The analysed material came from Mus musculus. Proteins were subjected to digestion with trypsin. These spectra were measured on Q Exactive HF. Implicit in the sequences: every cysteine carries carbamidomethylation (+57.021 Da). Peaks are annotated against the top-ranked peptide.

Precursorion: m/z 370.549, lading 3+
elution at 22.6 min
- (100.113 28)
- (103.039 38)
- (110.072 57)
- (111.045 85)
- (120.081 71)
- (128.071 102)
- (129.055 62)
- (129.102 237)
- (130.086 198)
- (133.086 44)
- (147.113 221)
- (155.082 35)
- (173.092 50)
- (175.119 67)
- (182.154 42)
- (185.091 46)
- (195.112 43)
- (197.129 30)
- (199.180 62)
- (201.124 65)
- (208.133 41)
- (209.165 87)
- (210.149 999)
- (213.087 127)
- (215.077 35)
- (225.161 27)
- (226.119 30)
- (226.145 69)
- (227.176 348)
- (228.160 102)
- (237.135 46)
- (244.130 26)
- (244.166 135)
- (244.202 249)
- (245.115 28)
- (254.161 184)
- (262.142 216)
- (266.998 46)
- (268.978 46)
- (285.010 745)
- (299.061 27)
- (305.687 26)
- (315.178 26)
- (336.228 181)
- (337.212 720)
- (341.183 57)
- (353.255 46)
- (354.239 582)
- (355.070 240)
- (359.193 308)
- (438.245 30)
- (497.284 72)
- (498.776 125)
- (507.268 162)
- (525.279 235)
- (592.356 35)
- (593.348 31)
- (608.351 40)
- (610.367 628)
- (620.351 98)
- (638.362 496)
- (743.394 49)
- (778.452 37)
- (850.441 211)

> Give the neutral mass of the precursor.
From (m/z − 1.00728) × 3 we get 1108.625 Da.

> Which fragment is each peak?
147.113 is y1 +K; 262.142 is y2 +D; 359.193 is y3 +P; 743.394 is y7; 498.776 is y9^2+ +PR; 638.362 is b6; 129.102 is y1-H2O; 130.086 is y1-NH3; 244.130 is y2-H2O; 245.115 is y2-NH3; 341.183 is y3-H2O; 175.119 is b3-H2O^2+; 620.351 is b6-H2O; 610.367 is a6

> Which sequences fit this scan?
LPRPSSLPDK
Match probability: 99%